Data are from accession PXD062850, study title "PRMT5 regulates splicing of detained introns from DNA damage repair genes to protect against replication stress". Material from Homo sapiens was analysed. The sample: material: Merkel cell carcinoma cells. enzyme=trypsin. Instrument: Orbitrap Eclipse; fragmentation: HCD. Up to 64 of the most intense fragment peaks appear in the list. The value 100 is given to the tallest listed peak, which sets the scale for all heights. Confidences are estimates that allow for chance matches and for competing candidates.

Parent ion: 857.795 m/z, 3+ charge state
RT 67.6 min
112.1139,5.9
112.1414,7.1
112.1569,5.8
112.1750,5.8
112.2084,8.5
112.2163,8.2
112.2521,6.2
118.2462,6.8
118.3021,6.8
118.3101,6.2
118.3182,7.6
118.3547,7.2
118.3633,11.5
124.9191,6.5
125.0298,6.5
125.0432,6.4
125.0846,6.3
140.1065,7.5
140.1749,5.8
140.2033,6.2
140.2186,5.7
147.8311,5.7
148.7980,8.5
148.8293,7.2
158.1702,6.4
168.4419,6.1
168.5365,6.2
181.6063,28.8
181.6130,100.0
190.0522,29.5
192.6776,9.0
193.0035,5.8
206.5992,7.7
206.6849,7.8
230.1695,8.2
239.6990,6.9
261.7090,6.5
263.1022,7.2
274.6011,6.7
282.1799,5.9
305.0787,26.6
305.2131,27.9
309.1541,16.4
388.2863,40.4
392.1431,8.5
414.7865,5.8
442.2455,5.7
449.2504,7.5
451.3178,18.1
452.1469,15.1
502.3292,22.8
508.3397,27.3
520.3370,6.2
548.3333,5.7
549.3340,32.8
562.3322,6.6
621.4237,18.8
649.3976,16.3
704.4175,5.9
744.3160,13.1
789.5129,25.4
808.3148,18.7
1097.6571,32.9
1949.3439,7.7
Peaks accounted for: 1097.6571 [y8] | 549.3340 [y8^2] | 190.0522 [b1] | 305.2131 [whole tag] | 508.3397 [y2] | 305.0787 [b2] | 789.5129 [y5] | 621.4237 [y3] | 808.3148 [b6] | 451.3178 [y1] | 309.1541 [internal PPN] | 452.1469 [b3] | 744.3160 [b6-CH4SO] | 392.1431 [internal DFE] | 282.1799 [internal PAL]
Candidate: [Acetyl]-M[Oxidation]DFENLFSK[TMTpro]PPNPALGK[TMTpro]
ID confidence: high, 99%
Mods: acetylation on the N-terminus, oxidation on M1, a TMTpro tag on K9 and a TMTpro tag on K17 | Protein match: Zinc finger CCCH domain-containing protein 8 (ZC3H8, Q8N5P1) | Protein positions: 1-17